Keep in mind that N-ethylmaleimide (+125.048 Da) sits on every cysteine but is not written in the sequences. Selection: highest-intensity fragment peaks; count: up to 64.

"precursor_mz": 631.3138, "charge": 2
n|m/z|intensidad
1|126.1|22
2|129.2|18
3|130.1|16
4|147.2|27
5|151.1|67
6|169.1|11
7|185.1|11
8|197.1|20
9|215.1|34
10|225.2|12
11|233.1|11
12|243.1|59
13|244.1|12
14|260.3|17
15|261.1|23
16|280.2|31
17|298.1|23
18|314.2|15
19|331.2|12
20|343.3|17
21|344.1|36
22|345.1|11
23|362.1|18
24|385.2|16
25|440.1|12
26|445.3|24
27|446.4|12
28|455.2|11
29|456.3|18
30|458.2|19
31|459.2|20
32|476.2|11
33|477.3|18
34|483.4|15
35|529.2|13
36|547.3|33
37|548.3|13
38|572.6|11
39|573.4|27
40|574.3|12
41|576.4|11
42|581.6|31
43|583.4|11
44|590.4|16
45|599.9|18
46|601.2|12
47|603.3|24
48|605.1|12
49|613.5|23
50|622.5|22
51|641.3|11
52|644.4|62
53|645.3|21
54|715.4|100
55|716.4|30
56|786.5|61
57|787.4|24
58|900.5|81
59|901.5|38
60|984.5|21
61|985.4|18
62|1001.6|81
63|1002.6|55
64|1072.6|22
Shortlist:
#1 [Acetyl]-M[Oxidation]ATNAAAQNAIK - more likely than not
Explained peaks: 147.2 [y1], 260.3 [y2], 331.2 [y3], 445.3 [y4], 573.4 [y5], 644.4 [y6], 715.4 [y7], 786.5 [y8], 900.5 [y9], 1001.6 [y10], 1072.6 [y11], 261.1 [b2], 362.1 [b3], 476.2 [b4], 547.3 [b5], 129.2 [y1-H2O], 243.1 [b2-H2O], 344.1 [b3-H2O], 458.2 [b4-H2O], 459.2 [b4-NH3], 529.2 [b5-H2O], 601.2 [b6-NH3], 233.1 [a2], 984.5 [y10-NH3 or b10-H2O], 622.5 [prec-H2O 2+], 548.3 [b5 isotope], 574.3 [y5 isotope], 645.3 [y6 isotope], 716.4 [y7 isotope], 787.4 [y8 isotope], 901.5 [y9 isotope], 1002.6 [y10 isotope]

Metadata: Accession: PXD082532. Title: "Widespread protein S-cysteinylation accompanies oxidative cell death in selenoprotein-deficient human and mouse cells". The study covers Homo sapiens and Mus musculus. Conditions of this sample: extract: in-gel tryptic digest. Proteolytic enzyme: trypsin. The mass spectrometer used was Orbitrap Fusion Lumos, with HCD as the fragmentation method. Fragment masses are of low resolution, good to about 0.5 m/z.